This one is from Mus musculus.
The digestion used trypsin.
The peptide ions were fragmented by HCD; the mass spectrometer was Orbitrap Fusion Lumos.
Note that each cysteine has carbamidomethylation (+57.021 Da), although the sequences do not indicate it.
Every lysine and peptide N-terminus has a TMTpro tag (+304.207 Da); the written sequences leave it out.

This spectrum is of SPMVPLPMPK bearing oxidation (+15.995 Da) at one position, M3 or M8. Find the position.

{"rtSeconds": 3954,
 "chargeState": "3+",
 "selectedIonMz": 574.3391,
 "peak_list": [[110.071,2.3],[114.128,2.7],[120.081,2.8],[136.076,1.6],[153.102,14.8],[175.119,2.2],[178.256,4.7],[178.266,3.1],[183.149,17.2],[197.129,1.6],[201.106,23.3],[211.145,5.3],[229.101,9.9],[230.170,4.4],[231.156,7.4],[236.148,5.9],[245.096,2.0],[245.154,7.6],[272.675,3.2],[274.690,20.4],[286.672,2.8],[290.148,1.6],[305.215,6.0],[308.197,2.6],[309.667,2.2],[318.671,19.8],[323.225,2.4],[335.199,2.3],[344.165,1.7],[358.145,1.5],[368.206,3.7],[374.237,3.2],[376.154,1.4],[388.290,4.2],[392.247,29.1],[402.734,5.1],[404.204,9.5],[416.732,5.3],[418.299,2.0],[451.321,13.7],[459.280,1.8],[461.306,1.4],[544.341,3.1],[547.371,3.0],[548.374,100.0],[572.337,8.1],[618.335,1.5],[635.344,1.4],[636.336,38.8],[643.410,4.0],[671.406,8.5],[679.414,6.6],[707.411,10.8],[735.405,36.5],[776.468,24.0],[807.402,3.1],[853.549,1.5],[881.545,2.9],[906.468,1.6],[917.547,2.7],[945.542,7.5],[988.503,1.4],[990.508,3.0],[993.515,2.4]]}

The site of modification is M3; the peptide is SPM(+15.99)VPLPMPK. What is seen for b3 at 636.336, b4 at 735.405 and y4 at 776.468 fits M3 and does not fit M8.

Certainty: high, 99%
Peak annotations:
183.149 internal PL-CO
197.129 internal VP
201.106 internal PM-CO
211.145 internal PL
229.101 internal PM
245.096 internal PM(+15.99)
274.690 y2^2
305.215 intact tag
308.197 internal PLP
344.165 internal PM(+15.99)V
392.247 b1
451.321 y1
461.306 a2
548.374 y2
572.337 b3-CH4SO
636.336 b3
671.406 b4-CH4SO
679.414 y3
707.411 a4
735.405 b4
776.468 y4
881.545 b6-CH4SO
917.547 a6
945.542 b6